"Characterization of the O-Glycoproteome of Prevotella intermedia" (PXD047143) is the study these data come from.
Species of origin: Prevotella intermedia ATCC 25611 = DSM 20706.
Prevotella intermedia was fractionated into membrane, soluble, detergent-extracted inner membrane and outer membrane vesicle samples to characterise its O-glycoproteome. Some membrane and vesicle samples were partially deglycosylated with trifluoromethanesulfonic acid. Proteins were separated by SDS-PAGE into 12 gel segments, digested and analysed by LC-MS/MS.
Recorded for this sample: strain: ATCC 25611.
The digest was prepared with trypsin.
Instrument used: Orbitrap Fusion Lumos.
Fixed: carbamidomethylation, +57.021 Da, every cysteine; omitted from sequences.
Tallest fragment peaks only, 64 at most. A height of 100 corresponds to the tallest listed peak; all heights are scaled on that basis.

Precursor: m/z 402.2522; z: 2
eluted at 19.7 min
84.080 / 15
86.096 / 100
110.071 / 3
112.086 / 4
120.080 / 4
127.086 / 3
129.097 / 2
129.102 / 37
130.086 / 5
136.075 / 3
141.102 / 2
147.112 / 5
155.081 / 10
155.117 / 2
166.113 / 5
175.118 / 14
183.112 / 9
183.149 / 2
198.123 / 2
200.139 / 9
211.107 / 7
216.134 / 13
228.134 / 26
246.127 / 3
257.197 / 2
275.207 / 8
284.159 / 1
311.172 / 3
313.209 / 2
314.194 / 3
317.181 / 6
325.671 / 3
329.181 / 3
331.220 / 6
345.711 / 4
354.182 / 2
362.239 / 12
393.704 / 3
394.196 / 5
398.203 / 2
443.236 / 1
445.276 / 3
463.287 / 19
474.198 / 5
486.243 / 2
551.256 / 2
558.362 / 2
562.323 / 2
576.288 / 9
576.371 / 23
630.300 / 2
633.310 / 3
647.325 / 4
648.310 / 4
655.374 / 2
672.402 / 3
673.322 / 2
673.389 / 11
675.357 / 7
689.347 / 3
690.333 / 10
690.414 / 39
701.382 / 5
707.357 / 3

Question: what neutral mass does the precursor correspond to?
802.490 Da, obtained as 2 × (m/z − 1.00728).

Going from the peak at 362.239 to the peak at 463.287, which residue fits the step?
A difference of 101.048 is observed; it matches threonine (T), residue mass 101.048.

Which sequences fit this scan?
{"INLTSKK": 0.99}

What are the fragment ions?
imm L/I	86.10
y6+	690.41
y1-H2O+	129.10
b2+	228.13
y5+	576.37
y4+	463.29
imm K-NH3	84.08
SK internal	216.13
y3+	362.24
y6-NH3+	673.39
a2+	200.14
y2+	275.21
b2-NH3+	211.11
TSK internal	317.18
y1-NH3+	130.09
y1+	147.11
y6++	345.71
y6-H2O+	672.40
y4-H2O+	445.28
NLT internal	329.18
NLT-H2O internal	311.17
y2-H2O+	257.20
y5-H2O+	558.36
SK-H2O internal	198.12

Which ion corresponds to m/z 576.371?
The ion at m/z 576.371 is y5+, corresponding to the last 5 residues (LTSKK), charge 1+.

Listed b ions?
b2.

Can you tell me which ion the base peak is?
That peak, m/z 86.096, is imm L/I: the immonium ion of leucine or isoleucine.

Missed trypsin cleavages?
Missed cleavage count: 1; located after K6.